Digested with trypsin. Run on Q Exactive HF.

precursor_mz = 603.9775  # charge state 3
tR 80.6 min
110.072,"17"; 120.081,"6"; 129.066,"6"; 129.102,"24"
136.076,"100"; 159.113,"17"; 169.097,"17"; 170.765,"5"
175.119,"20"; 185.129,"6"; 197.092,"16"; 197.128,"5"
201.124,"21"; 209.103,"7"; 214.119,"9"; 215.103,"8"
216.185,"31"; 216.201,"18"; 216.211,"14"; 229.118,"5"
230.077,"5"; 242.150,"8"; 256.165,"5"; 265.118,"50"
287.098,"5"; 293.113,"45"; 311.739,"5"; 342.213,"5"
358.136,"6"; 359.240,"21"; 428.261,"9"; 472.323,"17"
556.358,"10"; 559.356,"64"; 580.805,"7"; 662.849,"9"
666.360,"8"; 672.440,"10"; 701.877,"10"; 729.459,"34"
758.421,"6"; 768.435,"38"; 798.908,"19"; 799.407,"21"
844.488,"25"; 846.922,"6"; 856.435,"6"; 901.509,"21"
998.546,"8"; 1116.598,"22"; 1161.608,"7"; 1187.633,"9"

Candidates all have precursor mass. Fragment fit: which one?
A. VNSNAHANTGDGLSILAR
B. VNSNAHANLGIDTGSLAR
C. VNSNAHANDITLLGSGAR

Choose A, VNSNAHANTGDGLSILAR. How many b and y ions does each candidate match? 13 for A, 7 for B and 6 for C.

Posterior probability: 99%
Labelled peaks: [(110.072, "H immonium"), (175.119, "y1"), (197.092, "b2-NH3"), (214.119, "b2"), (230.077, "int GDG"), (342.213, "y3-NH3"), (359.240, "y3"), (472.323, "y4"), (559.356, "y5"), (662.849, "y13(2+)"), (672.440, "y6"), (729.459, "y7"), (798.908, "y16(2+)"), (799.407, "y16(2+) M+1"), (844.488, "y8"), (846.922, "y17-H2O(2+)"), (901.509, "y9"), (1116.598, "y11"), (1187.633, "y12")]